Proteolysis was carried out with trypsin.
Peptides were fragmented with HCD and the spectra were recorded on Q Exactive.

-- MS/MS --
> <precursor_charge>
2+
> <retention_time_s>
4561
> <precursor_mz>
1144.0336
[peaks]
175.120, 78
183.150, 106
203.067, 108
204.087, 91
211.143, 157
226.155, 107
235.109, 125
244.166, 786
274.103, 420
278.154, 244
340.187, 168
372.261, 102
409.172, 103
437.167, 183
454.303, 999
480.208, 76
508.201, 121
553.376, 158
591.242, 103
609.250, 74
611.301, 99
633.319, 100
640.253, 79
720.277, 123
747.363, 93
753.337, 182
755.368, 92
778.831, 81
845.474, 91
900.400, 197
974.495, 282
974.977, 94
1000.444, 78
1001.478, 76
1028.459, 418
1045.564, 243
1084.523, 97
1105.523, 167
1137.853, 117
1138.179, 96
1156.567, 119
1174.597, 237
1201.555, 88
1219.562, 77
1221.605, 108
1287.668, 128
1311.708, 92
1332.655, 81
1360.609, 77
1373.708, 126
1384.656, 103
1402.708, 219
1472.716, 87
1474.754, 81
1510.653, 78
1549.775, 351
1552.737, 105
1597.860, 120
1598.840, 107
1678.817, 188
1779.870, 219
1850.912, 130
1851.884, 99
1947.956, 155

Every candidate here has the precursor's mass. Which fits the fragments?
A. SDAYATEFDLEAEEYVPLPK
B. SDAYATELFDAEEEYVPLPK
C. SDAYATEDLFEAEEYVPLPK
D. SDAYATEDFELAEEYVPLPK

A fits best. How many b and y ions match? 17 for A, 14 for B, 15 for C and 15 for D.

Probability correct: 0.99
Peak identities: 454.303 [y4] | 244.166 [y2] | 274.103 [b3] | 1549.775 [y13] | 1045.564 [y9] | 1174.597 [y10] | 1402.708 [y12] | 1779.870 [y15] | 1678.817 [y14] | 437.167 [b4] | 553.376 [y5] | 211.143 [PL internal] | 1850.912 [y16] | 1287.668 [y11] | 235.109 [AY internal] | 720.277 [b7-H2O] | 508.201 [b5] | 203.067 [b2] | 226.155 [y2-H2O] | 183.150 [PL-CO internal] | 591.242 [b6-H2O] | 409.172 [a4] | 845.474 [y7] | 480.208 [a5] | 609.250 [b6]